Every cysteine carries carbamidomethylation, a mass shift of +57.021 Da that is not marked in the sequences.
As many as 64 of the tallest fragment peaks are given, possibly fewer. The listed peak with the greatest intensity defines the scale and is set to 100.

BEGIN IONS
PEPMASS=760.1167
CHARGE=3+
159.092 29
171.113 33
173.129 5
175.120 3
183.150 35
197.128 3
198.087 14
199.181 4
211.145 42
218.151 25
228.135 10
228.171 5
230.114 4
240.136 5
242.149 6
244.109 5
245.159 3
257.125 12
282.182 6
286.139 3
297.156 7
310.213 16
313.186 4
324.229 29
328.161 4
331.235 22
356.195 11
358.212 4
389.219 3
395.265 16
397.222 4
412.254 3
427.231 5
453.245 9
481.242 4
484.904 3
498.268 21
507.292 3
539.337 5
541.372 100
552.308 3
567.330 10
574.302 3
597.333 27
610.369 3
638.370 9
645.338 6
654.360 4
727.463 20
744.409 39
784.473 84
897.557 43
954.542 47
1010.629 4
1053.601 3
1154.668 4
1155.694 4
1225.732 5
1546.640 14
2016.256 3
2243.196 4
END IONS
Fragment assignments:
- y2, 218.151
- y3, 331.235
- y5, 541.372
- y7, 784.473
- y8, 897.557
- y12, 1225.732
- b2, 171.113
- b3, 228.135
- b4, 356.195
- b5, 427.231
- b6, 498.268
- b7, 597.333
- b8, 744.409
- b10, 954.542
- b6-NH3, 481.242
- int(PI-CO), 183.150
- int(PI), 211.145
- int(AAV), 242.149
- int(GW), 244.109
- int(AGQ), 257.125
- int(PIV), 310.213
- int(PLL), 324.229
- int(AGQA), 328.161
- int(FPI), 358.212
- int(AAVF), 389.219
- int(PLLA), 395.265
- int(WPL), 397.222
- immonium W, 159.092
Match: VAGQAAVFPIVAGSILGWPLLAK - 0.99
Mods: none
Formula: C110H176N26O26
Calculated mass: 2277.3249 Da
Backbone bonds with an ion: 14 of 22
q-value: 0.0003
Species: Sordaria macrospora
Measured neutral mass: 2277.328 Da

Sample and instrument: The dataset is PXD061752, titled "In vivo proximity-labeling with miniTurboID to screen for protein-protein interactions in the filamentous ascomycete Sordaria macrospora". Organism(s): Sordaria macrospora. Recorded for this sample: material: mycelium, biotin affinity-enriched proteins; medium: Biomalt maize medium. For digestion, trypsin was used. The experiment used Q Exactive HF as its mass spectrometer. Processing: isotope clusters collapsed and converted to charge 1; other peaks left as measured.